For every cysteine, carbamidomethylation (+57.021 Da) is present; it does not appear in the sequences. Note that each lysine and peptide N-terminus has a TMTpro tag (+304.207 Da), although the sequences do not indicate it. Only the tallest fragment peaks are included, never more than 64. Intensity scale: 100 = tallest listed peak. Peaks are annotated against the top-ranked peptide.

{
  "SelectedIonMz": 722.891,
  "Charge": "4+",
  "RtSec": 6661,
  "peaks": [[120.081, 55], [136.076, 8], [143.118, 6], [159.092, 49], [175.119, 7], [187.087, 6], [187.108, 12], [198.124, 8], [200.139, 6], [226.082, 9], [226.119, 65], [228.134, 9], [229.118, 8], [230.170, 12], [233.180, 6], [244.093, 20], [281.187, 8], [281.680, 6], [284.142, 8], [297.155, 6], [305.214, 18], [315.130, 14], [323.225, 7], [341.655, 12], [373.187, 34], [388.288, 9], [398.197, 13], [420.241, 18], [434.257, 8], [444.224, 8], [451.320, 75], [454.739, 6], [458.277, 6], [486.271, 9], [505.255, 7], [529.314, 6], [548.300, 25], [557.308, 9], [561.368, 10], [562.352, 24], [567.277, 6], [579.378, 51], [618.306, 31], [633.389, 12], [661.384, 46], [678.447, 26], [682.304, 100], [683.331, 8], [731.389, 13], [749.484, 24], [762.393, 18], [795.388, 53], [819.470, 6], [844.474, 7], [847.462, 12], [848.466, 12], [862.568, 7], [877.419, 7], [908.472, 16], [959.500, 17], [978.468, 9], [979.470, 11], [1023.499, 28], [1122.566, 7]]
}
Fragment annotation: y1 +K (451.32), y2 +Q (579.38), y3 +V (678.45), y4 +A (749.48), y5 +L (862.57), b1 +D (420.24), b2 +M[+15.9949] (567.28), b3 +D (682.30), b4 +L (795.39), b5 +I (908.47), b6 +D (1023.50), b7 +V (1122.57), y2-H2O (561.37), y2-NH3 (562.35), y2-NH3++ (281.68), b3-CH4SO (618.31), b4-CH4SO (731.39), b5-CH4SO (844.47), b6-CH4SO (959.50), internal PQ-CO (198.12), internal VQ-CO (200.14), internal NE-H2O (226.08), internal PQ (226.12), internal VQ (228.13), internal DL (229.12), internal NE (244.09), internal APQ (297.16), internal NEA (315.13), internal PQF (373.19), internal FAPQ (444.22), internal PQFL (486.27), internal PQFLA (557.31), imm. F (120.08), tag ion (305.21)
Rank 1: DM[+15.9949]DLIDVNEAFAPQFLAVQK
Posterior probability: 0.99
Chemical formula: C118[13C]14H208N26[15N]4O39S | Monoisotopic mass: 2887.5287 Da | Protein: 3-ketoacyl-CoA thiolase, mitochondrial (Acaa2, P13437) | Observed mass: 2887.535 Da

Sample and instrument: The biological source of the sample is Rattus norvegicus. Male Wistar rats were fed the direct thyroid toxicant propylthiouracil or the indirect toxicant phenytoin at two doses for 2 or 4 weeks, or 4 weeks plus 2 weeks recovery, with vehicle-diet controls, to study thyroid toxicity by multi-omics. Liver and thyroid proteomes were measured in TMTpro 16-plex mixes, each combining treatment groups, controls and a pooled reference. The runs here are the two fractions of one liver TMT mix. Conditions of this sample: strain: Wistar (RjHan:WI), male; material: liver; fraction: 1. The peptides come from proteins digested with trypsin. MS2 spectra: HCD, acquired on Q Exactive HF.